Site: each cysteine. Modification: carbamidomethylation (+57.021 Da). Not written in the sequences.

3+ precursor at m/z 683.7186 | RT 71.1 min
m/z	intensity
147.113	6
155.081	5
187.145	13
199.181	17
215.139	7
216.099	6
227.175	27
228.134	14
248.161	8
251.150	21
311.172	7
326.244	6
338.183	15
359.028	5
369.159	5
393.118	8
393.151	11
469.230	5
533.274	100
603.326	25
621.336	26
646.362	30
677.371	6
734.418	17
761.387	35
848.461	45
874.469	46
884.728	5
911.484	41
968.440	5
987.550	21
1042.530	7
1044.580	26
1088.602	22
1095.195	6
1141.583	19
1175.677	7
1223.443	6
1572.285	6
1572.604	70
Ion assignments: [(147.11, "y1 +K"), (248.16, "y2 +T"), (533.27, "y5 +PGM"), (646.36, "y6 +L"), (761.39, "y7 +D"), (874.47, "y8 +I"), (987.55, "y9 +L"), (1088.60, "y10 +T"), (251.15, "b2 +IH"), (338.18, "b3 +S"), (621.34, "b6 +PSV"), (311.17, "b6^2"), (734.42, "b7 +L"), (848.46, "b8 +N"), (1175.68, "b11 +LTL"), (603.33, "b6-H2O"), (1044.58, "b10-H2O"), (155.08, "internal PG"), (187.15, "internal LT-CO"), (199.18, "internal LI-CO"), (215.14, "internal LT"), (227.18, "internal LI"), (228.13, "internal LN")]
Best hit: IHSPSVLNLTLIDLPGMTK
Est. probability: 99%
PTMs: none
Molecular formula: C92H157N23O27S
Monoisotopic mass: 2048.1340 Da
Precursor error: -0.0 ppm
Matched intensity: 72%
Cleavages seen: 13 of 18
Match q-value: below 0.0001
Observed mass: 2048.134 Da
Order taken from the database: I1-H2, P4-V6, P15-M17

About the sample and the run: The sample was sourced from Schistosoma mansoni. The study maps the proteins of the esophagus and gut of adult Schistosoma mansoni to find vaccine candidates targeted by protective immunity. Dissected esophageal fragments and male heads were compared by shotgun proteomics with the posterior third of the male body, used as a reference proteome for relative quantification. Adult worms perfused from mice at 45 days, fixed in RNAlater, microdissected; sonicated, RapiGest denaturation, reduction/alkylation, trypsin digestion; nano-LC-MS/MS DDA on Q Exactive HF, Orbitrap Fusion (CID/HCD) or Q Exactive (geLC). The peptides result from digestion with trypsin.